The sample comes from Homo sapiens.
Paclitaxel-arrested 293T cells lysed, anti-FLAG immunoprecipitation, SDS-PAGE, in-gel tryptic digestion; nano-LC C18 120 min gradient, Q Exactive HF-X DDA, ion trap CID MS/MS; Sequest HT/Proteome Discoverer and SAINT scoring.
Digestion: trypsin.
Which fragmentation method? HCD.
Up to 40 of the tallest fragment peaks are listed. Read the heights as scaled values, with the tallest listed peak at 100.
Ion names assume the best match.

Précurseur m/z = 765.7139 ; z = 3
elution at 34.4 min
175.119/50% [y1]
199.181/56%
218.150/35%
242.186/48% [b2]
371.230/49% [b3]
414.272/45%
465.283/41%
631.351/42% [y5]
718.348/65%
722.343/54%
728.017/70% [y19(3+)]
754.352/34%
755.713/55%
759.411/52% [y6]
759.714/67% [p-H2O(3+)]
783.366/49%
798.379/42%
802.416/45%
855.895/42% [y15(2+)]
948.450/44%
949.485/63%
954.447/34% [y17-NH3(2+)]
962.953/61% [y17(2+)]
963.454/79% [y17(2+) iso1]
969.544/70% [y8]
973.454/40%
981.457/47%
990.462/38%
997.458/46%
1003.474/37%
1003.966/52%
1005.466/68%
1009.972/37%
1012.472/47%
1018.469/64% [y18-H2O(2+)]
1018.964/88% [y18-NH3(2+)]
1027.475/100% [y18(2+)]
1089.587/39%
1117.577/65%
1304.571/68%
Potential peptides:
* LKETIDNNSVSSPLQSLQQR with a calcium ion in place of two protons (+37.947 Da); the site is not settled [low]